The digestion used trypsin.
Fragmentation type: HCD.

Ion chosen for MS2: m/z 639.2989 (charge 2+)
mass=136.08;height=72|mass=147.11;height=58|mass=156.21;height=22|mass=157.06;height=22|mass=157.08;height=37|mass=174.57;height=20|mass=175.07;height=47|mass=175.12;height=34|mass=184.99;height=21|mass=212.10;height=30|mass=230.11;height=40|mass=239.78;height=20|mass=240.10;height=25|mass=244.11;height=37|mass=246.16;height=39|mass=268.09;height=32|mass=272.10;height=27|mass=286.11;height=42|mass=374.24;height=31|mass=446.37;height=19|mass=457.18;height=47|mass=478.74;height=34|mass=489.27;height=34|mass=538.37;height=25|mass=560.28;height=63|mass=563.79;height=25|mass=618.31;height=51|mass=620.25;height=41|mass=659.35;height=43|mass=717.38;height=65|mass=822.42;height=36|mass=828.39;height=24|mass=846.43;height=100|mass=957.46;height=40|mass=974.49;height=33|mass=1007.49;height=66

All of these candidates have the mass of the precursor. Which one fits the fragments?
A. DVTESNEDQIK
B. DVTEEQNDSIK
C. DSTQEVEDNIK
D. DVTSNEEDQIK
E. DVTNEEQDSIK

C
b and y ions matched: 1 for A, 1 for B, 7 for C, 1 for D and 1 for E.

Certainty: 99%
Annotation:
147.11: y1
374.24: y3
489.27: y4
618.31: y5
717.38: y6
846.43: y7
974.49: y8
957.46: y8-NH3
478.74: y8-H2O 2+
286.11: b3-H2O
175.07: a2